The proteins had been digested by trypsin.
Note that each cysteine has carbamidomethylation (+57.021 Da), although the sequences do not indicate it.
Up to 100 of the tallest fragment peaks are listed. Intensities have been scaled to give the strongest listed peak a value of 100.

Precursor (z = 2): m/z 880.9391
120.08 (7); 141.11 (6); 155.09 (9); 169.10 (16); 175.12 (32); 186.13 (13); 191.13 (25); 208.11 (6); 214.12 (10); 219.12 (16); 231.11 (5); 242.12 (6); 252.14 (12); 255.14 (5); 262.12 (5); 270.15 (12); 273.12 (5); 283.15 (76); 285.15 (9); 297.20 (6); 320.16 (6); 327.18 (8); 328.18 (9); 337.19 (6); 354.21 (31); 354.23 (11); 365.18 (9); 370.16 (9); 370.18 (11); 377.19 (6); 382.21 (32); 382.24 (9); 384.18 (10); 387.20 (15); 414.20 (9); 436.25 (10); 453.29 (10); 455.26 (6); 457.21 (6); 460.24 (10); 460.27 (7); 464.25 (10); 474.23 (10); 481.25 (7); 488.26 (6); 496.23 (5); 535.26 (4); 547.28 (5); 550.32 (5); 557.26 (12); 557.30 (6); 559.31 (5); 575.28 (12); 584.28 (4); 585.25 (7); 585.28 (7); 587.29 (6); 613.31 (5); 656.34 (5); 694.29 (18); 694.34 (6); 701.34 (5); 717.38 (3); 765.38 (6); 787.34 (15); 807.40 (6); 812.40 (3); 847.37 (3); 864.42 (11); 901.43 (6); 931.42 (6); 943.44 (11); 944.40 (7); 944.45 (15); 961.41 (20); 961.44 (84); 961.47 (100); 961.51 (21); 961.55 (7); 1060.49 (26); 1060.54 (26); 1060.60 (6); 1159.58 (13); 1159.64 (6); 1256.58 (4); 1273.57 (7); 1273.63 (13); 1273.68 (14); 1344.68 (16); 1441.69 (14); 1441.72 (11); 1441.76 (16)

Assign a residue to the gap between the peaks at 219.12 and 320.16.
Gap 101.04: threonine (T), residue mass 101.05.

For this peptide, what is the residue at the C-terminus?
It is arginine (R).

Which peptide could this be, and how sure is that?
AFTPANVVPGIGYSPDR
Est. probability: 99%

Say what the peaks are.
175.12 [y1]; 191.13 [a2]; 219.12 [b2]; 252.14 [TPA-H2O internal]; 270.15 [TPA internal]; 273.12 [y2-NH3]; 283.15 [PAN internal]; 320.16 [b3]; 370.18 [y3-NH3]; 382.21 [PANV internal]; 387.20 [y3]; 457.21 [y4-NH3]; 474.23 [y4]; 481.25 [y9++]; 488.26 [b5]; 575.28 [PGIGYS internal]; 584.28 [b6-H2O]; 585.28 [b6-NH3]; 694.34 [y6]; 701.34 [b7]; 807.40 [y7]; 847.37 [y8-NH3]; 864.42 [y8]; 943.44 [y9-H2O]; 944.45 [y9-NH3]; 961.47 [y9]; 1060.54 [y10]; 1159.64 [y11]; 1256.58 [y12-NH3]; 1273.68 [y12]; 1344.68 [y13]; 1441.76 [y14]

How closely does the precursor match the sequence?
The calculated m/z is 880.9519, so the error is -14.6 ppm.

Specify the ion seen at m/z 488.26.
The m/z 488.26 peak is b5, meaning the first 5 residues (AFTPA), charge 1+.